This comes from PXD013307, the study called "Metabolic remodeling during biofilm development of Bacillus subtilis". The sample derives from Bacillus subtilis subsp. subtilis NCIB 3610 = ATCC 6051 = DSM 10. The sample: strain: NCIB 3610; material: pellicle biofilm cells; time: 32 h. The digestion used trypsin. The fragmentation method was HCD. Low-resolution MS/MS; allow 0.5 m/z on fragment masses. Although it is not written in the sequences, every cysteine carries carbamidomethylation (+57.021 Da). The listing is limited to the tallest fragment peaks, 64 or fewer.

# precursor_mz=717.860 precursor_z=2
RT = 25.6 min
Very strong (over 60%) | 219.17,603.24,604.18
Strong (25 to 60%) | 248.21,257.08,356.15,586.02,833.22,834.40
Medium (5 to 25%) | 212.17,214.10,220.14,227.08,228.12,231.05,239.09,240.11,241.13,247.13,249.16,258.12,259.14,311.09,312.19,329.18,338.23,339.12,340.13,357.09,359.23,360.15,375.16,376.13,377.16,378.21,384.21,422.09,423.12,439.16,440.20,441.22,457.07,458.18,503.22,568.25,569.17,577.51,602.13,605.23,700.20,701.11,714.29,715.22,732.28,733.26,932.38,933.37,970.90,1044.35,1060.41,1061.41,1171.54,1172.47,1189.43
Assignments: y2+ +TK 248.21, y3+ +E 377.16, y5+ +PE 603.24, y6+ +E 732.28, y7+ +T 833.22, y8+ +V 932.38, y9+ +Q 1060.41, b2+ +FV 247.13, b3+ +Q 375.16, b4+ +Q 503.22, y2-NH3+ 231.05, y3-H2O+ 359.23, y6-H2O+ 714.29, y10-NH3+ 1171.54, a2+ 219.17, y10-NH3+ isotope 1172.47
Possible sequences:
1) FVQQVTEPEETK	0.99
Protein's organism: Bacillus subtilis
Neutral mass: 1433.705 Da